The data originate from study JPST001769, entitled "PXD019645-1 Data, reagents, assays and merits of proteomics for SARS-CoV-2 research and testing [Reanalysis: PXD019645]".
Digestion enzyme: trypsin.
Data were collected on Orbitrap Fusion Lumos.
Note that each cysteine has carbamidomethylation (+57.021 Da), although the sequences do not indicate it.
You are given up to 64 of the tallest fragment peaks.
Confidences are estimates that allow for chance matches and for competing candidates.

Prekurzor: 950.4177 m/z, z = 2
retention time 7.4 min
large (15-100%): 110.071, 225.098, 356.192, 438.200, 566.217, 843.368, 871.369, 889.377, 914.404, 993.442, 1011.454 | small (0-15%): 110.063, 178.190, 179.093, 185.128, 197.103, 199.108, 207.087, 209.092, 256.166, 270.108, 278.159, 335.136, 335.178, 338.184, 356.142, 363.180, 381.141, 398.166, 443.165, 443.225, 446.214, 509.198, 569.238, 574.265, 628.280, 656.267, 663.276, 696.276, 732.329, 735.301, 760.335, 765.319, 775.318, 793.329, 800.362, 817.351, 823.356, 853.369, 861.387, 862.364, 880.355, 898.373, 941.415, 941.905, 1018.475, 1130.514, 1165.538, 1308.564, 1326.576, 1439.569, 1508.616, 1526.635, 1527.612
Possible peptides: {"EPGDQGPAHPPGADMSHSL": "90%"}
PTMs: none
Mass error: -0.5 ppm
Share of listed intensity explained: 74%
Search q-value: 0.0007
Observed mass: 1898.821 Da
Order taken from the database: E1-H9, A13-D14, H17-L19
Peak assignments:
mz,ion
110.071,imm(H)
197.103,int(SH-CO)
199.108,a2
207.087,int(SH-H2O)
209.092,b2-H2O
225.098,int(SH)
270.108,int(PGD)
338.184,y3-H2O
356.142,int(MSH)
356.192,y3
363.180,int(GPAH)
381.141,b4-H2O
398.166,int(PGDQ)
438.200,int(PPGAD)
443.225,y4
509.198,b5-H2O
566.217,b6-H2O
569.238,int(PPGADM)
574.265,y5
663.276,b7-H2O
735.301,b8-NH3
760.335,y7
817.351,y8
861.387,a9
871.369,b9-H2O
889.377,b9
914.404,y9
941.415,p-H2O^2+
941.905,p-NH3^2+
993.442,y10-H2O
1011.454,y10
1130.514,y11-H2O
1308.564,b14-H2O
1326.576,b14
1526.635,b16-H2O
1527.612,b16-NH3